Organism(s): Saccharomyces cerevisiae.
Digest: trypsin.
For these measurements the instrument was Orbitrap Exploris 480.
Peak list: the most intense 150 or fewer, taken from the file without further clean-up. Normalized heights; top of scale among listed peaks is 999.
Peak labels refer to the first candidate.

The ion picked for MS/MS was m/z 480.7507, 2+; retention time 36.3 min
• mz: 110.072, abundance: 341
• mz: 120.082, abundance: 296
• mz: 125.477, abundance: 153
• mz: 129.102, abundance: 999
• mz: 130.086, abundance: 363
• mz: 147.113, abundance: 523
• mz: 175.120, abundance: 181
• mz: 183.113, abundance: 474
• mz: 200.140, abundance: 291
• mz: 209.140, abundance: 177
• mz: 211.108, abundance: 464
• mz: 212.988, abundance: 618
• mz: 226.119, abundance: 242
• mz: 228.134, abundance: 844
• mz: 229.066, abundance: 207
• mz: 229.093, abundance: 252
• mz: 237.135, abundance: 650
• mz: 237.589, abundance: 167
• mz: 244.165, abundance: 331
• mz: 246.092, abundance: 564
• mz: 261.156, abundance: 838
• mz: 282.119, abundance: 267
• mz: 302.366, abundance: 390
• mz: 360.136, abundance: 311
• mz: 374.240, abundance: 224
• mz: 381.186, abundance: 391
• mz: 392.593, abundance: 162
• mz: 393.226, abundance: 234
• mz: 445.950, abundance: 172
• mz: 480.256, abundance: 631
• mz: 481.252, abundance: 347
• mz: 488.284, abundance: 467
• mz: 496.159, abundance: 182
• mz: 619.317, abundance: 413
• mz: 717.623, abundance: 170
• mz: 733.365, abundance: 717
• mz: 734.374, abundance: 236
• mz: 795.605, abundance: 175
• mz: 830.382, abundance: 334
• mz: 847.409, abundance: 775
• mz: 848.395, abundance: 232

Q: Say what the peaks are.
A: 129.102 -> y1-H2O; 130.086 -> y1-NH3; 147.113 -> y1; 200.140 -> a2; 211.108 -> b2-NH3; 228.134 -> b2; 229.093 -> internal NN; 246.092 -> internal NM; 261.156 -> y2; 360.136 -> internal NNM; 374.240 -> y3; 488.284 -> y4; 619.317 -> y5; 733.365 -> y6; 734.374 -> y6 iso1; 830.382 -> y7-NH3; 847.409 -> y7

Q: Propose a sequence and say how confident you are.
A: LNNMNINK
Estimated confidence: confident

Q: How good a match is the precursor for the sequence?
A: We calculate m/z 480.7502, so the error is +1.0 ppm.